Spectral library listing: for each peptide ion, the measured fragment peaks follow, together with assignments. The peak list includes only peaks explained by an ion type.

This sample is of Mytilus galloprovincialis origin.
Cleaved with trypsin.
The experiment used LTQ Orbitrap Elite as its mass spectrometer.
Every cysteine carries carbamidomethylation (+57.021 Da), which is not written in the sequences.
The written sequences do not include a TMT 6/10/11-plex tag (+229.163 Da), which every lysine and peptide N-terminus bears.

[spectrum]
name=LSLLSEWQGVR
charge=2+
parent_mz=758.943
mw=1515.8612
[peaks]
230.172 (1.00) cleaved tag, 175.120 (0.30) y(1), 159.092 (0.28) immonium W, 343.256 (0.25) b(1), 430.289 (0.18) b(2),
872.535 (0.17) b(6), 543.373 (0.17) b(3), 1174.624 (0.16) y(10), 315.261 (0.14) a(1), 645.349 (0.12) y(5),
656.459 (0.11) b(4), 1516.868 (0.10) precursor, 101.071 (0.08) immonium Q
Chance of being right: 0.99

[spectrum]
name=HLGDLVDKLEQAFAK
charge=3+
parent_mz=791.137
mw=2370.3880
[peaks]
230.170 (1.00) cleaved tag, 367.229 (0.33) b(1), 652.363 (0.21) b(4), 376.276 (0.13) y(1), 339.234 (0.13) a(1),
979.537 (0.13) b(7), 922.512 (0.12) y(6), 447.313 (0.10) y(2), 480.314 (0.10) b(2), 594.384 (0.07) y(3),
110.071 (0.06) immonium H, 665.421 (0.06) y(4), 120.081 (0.06) immonium F, 696.933 (0.05) y(8)^2, 1035.599 (0.05) y(7),
765.448 (0.05) b(5)
Chance of being right: 0.99

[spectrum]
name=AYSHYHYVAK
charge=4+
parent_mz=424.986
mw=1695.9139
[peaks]
136.076 (1.00) immonium Y, 110.071 (0.89) immonium H, 688.362 (0.60) b(4), 447.313 (0.56) y(2), 660.367 (0.37) a(4),
551.303 (0.35) b(3), 851.423 (0.29) b(5), 230.170 (0.26) cleaved tag, 376.276 (0.25) y(1), 960.489 (0.23) a(6),
823.431 (0.17) a(5), 273.135 (0.15) HY-CO internal, 301.207 (0.14) b(1), 464.271 (0.14) b(2), 546.382 (0.11) y(3),
670.350 (0.09) b(4)-H2O, 301.130 (0.09) HY internal, 533.292 (0.06) b(3)-H2O, 523.308 (0.06) a(3), 273.212 (0.06) a(1),
436.276 (0.04) a(2), 988.482 (0.03) b(6), 709.448 (0.03) y(4)
Chance of being right: 0.90